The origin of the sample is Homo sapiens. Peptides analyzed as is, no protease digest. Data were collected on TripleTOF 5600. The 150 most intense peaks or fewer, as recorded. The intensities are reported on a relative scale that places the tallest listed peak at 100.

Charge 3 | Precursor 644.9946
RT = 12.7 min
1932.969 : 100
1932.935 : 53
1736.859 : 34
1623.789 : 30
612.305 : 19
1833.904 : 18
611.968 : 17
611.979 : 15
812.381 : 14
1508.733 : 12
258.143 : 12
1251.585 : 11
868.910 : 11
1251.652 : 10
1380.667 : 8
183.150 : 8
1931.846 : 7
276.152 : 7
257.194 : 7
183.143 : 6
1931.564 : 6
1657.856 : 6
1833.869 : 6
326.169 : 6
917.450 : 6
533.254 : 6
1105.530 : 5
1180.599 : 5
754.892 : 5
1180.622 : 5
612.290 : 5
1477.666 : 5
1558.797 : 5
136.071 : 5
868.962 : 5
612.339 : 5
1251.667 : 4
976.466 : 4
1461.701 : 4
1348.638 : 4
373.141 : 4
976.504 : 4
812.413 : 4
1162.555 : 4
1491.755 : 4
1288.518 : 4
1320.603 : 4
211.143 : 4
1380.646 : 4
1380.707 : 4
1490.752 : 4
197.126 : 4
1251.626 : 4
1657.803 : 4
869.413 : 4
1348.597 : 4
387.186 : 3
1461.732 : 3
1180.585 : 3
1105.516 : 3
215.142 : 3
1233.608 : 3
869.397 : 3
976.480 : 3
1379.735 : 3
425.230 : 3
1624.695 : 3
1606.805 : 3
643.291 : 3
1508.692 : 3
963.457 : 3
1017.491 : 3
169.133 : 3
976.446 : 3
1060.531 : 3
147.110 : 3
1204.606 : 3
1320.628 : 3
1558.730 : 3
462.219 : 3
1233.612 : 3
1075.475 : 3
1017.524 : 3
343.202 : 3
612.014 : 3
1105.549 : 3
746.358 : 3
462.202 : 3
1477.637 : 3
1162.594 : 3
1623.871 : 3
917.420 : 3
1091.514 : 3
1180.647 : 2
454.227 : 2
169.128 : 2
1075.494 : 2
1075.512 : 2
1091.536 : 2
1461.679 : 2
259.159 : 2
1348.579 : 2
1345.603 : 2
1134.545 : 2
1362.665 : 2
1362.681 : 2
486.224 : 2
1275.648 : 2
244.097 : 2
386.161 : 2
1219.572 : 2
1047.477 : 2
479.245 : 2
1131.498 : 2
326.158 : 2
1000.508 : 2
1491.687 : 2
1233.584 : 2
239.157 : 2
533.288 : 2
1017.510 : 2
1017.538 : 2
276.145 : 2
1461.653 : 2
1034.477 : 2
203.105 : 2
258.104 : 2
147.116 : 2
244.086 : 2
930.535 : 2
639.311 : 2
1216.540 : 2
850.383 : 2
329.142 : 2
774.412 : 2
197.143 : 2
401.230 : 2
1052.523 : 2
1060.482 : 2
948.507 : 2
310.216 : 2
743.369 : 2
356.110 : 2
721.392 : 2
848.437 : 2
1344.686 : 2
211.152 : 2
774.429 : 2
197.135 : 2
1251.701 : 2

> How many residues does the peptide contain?
A total of 17 residues.

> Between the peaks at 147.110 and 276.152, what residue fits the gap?
The step is 129.042; glutamate (E) has residue mass 129.043 and matches it.

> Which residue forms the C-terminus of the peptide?
Lysine, written K.

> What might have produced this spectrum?
VPLDQEAYSRIQAGEEK
ID confidence: confident, 99%

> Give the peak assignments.
* 147.110 = y1
* 276.152 = y2
* 203.105 = y3^2+
* 462.219 = y4
* 533.254 = y5
* 1017.524 = y9
* 1180.599 = y10
* 1251.626 = y11
* 1380.667 = y12
* 1508.733 = y13
* 1623.789 = y14
* 812.381 = y14^2+
* 1736.859 = y15
* 868.910 = y15^2+
* 1833.904 = y16
* 917.450 = y16^2+
* 611.968 = y16^3+
* 197.126 = b2
* 310.216 = b3
* 425.230 = b4
* 1657.803 = b15
* 258.143 = y2-H2O
* 387.186 = y3-H2O
* 643.291 = y6-H2O
* 1000.508 = y9-NH3
* 1162.594 = y10-H2O
* 1233.612 = y11-H2O
* 1362.665 = y12-H2O
* 1490.752 = y13-H2O
* 1491.687 = y13-NH3
* 746.358 = y13-NH3^2+
* 169.133 = a2
* 639.311 = precursor-NH3^3+
* 1932.969 = precursor
* 326.169 = PLD internal
* 329.142 = QEA internal
* 454.227 = PLDQ internal
* 869.413 = y15^2+ iso1
* 1491.755 = y13-H2O iso1